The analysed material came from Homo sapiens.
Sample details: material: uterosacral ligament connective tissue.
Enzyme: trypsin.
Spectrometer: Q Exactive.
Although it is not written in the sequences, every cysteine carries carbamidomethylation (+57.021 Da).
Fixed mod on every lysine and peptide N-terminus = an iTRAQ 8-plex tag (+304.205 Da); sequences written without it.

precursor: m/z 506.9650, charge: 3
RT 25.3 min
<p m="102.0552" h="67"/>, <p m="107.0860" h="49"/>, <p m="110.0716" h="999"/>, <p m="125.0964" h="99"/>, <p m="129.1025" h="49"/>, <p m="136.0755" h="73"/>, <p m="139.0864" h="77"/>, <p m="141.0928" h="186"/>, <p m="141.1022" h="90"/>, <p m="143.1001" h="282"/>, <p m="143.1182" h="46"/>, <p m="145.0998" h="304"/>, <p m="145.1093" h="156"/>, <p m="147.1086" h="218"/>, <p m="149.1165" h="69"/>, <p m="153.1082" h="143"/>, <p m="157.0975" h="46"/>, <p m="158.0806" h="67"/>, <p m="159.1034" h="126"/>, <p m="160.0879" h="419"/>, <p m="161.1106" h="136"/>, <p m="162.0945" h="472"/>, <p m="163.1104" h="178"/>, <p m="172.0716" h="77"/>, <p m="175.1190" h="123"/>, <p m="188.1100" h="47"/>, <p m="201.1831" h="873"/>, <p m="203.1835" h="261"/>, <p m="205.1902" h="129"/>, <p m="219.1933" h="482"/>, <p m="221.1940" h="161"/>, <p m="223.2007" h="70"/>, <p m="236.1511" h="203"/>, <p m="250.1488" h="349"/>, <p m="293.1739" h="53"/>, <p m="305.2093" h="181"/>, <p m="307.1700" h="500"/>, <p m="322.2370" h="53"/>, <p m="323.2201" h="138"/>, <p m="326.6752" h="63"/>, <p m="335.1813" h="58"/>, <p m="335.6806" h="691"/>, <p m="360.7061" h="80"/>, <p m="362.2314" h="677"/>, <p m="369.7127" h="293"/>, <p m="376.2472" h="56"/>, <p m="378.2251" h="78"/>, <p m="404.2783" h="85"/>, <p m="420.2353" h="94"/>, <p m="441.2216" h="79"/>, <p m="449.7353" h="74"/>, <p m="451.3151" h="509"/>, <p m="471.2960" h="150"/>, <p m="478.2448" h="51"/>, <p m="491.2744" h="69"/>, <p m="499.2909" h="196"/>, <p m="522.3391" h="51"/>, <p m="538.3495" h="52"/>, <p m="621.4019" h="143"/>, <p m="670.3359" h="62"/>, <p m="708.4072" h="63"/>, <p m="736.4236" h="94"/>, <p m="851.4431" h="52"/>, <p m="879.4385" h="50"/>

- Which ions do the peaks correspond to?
  451.3151  y1
362.2314  b1
499.2909  b2
250.1488  b2²⁺
307.1700  b3²⁺
335.6806  b4²⁺
449.7353  b6²⁺
478.2448  b7²⁺
326.6752  b4-H2O²⁺
441.2216  b6-NH3²⁺
471.2960  a2
110.0716  immonium H
305.2093  cleaved tag

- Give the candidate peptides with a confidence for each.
  GHNGLDGLK
Estimated confidence: 99%
Other contenders: none in contention

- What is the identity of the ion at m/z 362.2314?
  m/z 362.2314 corresponds to b1, i.e. the first residue (G), charge 1+.

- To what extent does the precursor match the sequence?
  The deviation from the calculated m/z of 506.9665 is -2.9 ppm.

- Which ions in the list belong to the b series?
  b1, b2, b3, b4, b6 and b7.

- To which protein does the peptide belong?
  Collagen alpha-2(I) chain (COL1A2, P08123), residues 181 to 189.